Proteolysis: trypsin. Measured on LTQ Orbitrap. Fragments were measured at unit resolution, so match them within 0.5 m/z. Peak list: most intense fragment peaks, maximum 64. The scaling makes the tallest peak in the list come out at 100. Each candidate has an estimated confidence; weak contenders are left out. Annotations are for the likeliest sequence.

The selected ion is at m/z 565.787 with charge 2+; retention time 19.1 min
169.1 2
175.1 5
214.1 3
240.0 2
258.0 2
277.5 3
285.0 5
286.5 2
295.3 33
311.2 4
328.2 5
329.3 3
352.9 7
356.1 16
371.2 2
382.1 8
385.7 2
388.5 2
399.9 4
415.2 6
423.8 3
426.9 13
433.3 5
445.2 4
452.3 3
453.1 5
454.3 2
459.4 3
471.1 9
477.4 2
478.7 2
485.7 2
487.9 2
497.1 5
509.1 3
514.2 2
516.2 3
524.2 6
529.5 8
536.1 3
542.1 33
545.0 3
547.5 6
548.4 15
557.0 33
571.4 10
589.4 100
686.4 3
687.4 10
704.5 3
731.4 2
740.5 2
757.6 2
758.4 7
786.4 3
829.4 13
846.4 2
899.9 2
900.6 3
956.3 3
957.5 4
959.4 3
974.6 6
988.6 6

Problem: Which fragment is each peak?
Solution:
- 175.1: y1 +R
- 445.2: y4 +GGR
- 589.4: y6 +GS
- 295.3: y6^2
- 214.1: b3 +AAA
- 285.0: b4 +A
- 356.1: b5 +A
- 542.1: b7 +AD
- 956.3: b12
- 371.2: y3-NH3
- 687.4: y7-NH3
- 829.4: y9-NH3
- 524.2: b7-H2O
- 328.2: a5
- 426.9: b6 or y4-H2O
- 571.4: y6-H2O or a8
- 557.0: precursor-H2O^2

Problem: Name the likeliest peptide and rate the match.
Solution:
1. AAAAAADGSGGRR | 99%

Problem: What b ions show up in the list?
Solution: b3, b4, b5, b7 and b12.

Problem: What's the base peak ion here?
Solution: The ion y6 gives the peak at m/z 589.4; it corresponds to the last 6 residues (GSGGRR), charge 1+.

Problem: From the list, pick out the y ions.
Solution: y1, y4 and y6.